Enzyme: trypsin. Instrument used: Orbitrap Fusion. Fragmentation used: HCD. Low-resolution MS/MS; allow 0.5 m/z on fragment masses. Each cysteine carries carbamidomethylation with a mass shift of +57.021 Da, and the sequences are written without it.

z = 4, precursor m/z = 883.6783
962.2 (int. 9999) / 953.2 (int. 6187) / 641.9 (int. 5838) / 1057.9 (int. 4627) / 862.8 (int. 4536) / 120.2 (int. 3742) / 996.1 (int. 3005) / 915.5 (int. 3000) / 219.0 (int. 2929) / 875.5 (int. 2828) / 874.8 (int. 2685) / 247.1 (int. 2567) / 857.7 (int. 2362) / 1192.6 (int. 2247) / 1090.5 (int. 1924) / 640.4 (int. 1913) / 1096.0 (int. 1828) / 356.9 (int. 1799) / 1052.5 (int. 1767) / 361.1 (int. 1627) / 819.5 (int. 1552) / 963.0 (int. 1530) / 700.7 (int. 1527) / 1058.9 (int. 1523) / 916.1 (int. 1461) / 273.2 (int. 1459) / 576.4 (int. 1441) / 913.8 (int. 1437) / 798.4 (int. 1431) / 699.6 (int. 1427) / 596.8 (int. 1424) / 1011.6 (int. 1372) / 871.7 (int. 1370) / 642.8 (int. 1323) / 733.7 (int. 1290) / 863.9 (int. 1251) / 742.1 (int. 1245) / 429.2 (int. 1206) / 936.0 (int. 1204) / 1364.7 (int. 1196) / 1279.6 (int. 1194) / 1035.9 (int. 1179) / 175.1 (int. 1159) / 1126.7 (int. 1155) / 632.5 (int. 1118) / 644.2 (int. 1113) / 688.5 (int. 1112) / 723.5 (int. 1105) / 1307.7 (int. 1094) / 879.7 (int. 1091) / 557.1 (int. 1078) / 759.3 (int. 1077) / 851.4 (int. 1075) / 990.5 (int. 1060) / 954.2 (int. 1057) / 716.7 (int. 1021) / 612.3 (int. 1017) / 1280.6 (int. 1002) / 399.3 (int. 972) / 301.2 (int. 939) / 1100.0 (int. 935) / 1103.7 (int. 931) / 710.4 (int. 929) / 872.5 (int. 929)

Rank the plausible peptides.
#1 FVNWQIDQGTHALVPTGTTGESPTLSHTEHDR (very high)

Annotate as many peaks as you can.
175.1 is y1; 1192.6 is y10; 596.8 is y10^2; 1279.6 is y11; 862.8 is y16^2; 913.8 is y17^2; 962.2 is y18^2; 641.9 is y18^3; 1011.6 is y19^2; 1103.7 is y21^2; 915.5 is y26^3; 996.1 is y28^3; 1057.9 is y29^3; 247.1 is b2; 361.1 is b3; 699.6 is b12^2; 273.2 is y2-NH3; 219.0 is a2; 875.5 is a7; 640.4 is y11^2 or y5-NH3; 953.2 is y27^3 or y18-H2O^2; 120.2 is imm F; 1280.6 is y11 M+1